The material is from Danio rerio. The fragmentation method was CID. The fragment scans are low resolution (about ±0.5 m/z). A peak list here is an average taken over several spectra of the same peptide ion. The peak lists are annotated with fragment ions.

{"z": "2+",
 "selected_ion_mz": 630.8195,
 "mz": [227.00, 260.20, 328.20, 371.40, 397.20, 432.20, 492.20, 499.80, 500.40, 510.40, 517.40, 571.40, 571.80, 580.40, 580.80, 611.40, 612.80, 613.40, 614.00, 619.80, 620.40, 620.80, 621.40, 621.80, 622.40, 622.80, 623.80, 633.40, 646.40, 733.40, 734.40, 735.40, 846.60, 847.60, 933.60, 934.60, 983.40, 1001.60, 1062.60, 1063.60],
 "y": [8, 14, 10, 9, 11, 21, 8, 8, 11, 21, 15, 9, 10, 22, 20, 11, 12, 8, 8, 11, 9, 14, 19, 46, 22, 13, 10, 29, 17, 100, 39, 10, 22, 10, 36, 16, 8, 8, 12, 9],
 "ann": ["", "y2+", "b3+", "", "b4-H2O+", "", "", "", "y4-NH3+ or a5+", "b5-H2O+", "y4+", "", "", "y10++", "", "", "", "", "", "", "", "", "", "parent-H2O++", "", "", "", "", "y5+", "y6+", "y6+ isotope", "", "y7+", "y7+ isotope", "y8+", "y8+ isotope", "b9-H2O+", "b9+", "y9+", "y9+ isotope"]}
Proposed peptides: {"TPESISEQEIK": "very high, 99%"}
PTMs: none
Chemical formula: C53H89N13O22
Theoretical neutral mass: 1259.6245 Da
Share of listed intensity explained: 61%
Protein match: NEDD8-activating enzyme E1 regulatory subunit (nae1, Q7SXP2)
Protein's organism: Danio rerio
Order not shown by the fragments: Q8-E9, I10-K11